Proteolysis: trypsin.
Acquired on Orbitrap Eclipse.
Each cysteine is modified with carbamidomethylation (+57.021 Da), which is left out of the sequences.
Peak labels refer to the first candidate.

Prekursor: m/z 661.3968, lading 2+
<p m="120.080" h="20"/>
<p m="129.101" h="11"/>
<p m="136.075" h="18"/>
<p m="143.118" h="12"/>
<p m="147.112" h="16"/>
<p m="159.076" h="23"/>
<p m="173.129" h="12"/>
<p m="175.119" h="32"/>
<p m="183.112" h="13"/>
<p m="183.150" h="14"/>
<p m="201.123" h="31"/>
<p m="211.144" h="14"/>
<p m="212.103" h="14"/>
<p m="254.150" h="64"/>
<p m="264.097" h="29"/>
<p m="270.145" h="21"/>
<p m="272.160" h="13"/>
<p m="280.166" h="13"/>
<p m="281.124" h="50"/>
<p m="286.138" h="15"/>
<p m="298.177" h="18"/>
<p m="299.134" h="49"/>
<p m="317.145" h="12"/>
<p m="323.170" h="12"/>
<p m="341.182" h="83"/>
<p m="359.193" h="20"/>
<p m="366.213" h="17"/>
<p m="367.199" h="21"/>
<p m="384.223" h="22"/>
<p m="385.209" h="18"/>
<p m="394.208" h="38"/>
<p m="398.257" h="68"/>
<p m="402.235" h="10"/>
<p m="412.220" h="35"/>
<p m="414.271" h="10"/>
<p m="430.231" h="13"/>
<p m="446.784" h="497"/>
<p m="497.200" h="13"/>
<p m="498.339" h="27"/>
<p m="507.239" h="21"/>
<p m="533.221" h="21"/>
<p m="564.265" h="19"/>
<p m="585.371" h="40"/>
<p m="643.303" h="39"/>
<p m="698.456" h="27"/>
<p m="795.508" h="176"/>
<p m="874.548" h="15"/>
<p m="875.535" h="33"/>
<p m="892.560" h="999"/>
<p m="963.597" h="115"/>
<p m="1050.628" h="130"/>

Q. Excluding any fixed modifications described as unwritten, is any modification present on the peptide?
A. No reportable modification.

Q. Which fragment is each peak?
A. 159.076 (b2); 173.129 (SL-CO internal); 175.119 (y1); 183.112 (SL-H2O internal); 183.150 (PL-CO internal); 201.123 (SL internal); 211.144 (PL internal); 254.150 (b3-H2O); 272.160 (b3); 280.166 (PLS-H2O internal); 298.177 (PLS internal); 341.182 (b4-H2O); 359.193 (b4); 398.257 (y7 2+); 402.235 (a5); 412.220 (b5-H2O); 430.231 (b5); 446.784 (y8 2+); 498.339 (y4); 585.371 (y5); 698.456 (y6); 795.508 (y7); 874.548 (y8-H2O); 875.535 (y8-NH3); 892.560 (y8); 963.597 (y9); 1050.628 (y10)

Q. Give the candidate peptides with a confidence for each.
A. ASLSAPPLSPLLR
Certainty: 0.99

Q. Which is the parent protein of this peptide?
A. Nucleoporin FG repeat region protein (TGME49_313430, S8EXW7), residues 3875 to 3887.

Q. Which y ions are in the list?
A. y1, y4, y5, y6, y7, y8, y9 and y10.

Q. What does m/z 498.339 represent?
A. Identity of m/z 498.339: y4 - the last 4 residues (PLLR), charge 1+.

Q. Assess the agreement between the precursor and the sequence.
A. Taking 661.3955 as the calculated m/z, the error equals +1.9 ppm.